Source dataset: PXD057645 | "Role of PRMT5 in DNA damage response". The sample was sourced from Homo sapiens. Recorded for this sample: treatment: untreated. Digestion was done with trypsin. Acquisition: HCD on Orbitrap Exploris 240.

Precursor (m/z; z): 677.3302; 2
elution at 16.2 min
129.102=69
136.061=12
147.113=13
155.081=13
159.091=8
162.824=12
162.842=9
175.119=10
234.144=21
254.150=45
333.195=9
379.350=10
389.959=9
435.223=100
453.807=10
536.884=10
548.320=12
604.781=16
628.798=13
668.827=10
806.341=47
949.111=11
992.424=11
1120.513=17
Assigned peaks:
m/z 147.113: y1 +K
m/z 234.144: y2 +S
m/z 548.320: y4 +WK
m/z 806.341: b6
m/z 992.424: b7 +W
m/z 1120.513: b8 +K
m/z 129.102: y1-H2O
m/z 668.827: parent-NH3(2+)
m/z 159.091: Imm-W
Proposed peptides:
1. NQYREDWKSK [fairly high, 90%]
Modified residues: none | Chemical formula: C59H88N18O19 | Calculated mass: 1352.6473 Da | Protein: DNA topoisomerase 1 (TOP1, P11387) | Location: 459-468 | Protein's organism: Homo sapiens